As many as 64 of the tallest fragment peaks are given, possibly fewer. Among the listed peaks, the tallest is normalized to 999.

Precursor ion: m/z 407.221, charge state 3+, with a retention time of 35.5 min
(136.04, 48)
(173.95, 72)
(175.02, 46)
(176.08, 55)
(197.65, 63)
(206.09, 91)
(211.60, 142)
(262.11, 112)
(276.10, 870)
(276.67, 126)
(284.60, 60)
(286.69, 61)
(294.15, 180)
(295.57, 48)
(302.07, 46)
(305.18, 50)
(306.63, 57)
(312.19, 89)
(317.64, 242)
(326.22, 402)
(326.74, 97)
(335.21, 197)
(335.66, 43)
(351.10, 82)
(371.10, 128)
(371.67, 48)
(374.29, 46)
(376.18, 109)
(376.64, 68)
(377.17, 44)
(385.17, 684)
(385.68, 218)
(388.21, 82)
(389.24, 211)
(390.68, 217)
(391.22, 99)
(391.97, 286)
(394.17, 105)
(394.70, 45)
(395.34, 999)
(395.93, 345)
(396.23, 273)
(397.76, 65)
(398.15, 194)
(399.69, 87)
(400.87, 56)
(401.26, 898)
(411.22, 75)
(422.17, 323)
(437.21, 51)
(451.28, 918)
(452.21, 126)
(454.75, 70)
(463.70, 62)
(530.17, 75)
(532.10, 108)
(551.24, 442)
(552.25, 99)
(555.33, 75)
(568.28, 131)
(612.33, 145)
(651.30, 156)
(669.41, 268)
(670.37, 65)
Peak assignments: 568.28 y6+ | 284.60 y6++ | 385.17 y8++ +AE | 395.34 b4++ | 401.26 prec-H2O+++
Proposed sequence: [TMTpro]-FAEHAGGAR
Probability: 0.70
Precursor neutral mass: 1218.641 Da

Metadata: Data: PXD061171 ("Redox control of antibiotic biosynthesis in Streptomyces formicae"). Sampled organism(s): Streptomyces formicae. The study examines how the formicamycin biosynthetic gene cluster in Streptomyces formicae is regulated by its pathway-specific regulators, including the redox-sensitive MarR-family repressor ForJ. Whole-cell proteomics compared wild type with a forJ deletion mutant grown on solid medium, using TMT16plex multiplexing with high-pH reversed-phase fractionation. Proteolytic enzyme: trypsin. The instrument was Orbitrap Eclipse, and the fragmentation method was CID. Fragments were measured at unit resolution, so match them within 0.5 m/z.